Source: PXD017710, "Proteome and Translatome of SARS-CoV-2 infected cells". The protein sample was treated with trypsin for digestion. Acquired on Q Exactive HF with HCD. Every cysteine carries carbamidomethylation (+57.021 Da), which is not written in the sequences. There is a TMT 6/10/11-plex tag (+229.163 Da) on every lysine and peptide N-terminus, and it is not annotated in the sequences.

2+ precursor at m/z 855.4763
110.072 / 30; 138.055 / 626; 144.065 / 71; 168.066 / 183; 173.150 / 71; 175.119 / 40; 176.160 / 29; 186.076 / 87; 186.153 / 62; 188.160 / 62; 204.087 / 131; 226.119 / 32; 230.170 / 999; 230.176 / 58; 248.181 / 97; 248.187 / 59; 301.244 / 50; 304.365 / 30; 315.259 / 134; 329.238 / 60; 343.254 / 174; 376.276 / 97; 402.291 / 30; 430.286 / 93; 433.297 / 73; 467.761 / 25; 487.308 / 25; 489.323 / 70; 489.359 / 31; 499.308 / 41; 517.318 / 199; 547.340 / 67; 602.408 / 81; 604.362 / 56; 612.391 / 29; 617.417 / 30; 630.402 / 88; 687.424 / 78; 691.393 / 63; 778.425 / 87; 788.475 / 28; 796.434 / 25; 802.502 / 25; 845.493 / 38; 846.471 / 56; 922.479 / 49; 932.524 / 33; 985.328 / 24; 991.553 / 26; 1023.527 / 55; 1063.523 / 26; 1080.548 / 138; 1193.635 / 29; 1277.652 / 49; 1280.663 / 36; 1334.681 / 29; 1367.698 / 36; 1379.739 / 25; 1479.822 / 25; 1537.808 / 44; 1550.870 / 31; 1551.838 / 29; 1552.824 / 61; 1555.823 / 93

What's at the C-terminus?
That is lysine (K).

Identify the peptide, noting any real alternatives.
LSSLGTGSSSGNGK (99%)

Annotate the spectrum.
cleaved tag at 230.170, a1 at 315.259, b1 at 343.254, y1 at 376.276, a2 at 402.291, b2 at 430.286, y2 at 433.297, a3 at 489.323, b3-H2O at 499.308, b3 at 517.318, y3 at 547.340, a4 at 602.408, y4 at 604.362, b4-H2O at 612.391, b4 at 630.402, b5 at 687.424, y5 at 691.393, y6 at 778.425, b6 at 788.475, b7 at 845.493, precursor-H2O++ at 846.471, y8 at 922.479, b8 at 932.524, y9 at 1023.527, y10-NH3 at 1063.523, y10 at 1080.548, y11 at 1193.635, b12 at 1277.652, y12 at 1280.663, b13 at 1334.681, y13 at 1367.698

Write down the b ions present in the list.
b1, b2, b3, b4, b5, b6, b7, b8, b12 and b13.

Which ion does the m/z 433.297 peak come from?
m/z: 433.297 | Ion: y2 | Description: the last 2 residues (GK), charge 1+

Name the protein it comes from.
E2F-associated phosphoprotein (EAPP, Q56P03), residues 80 to 93.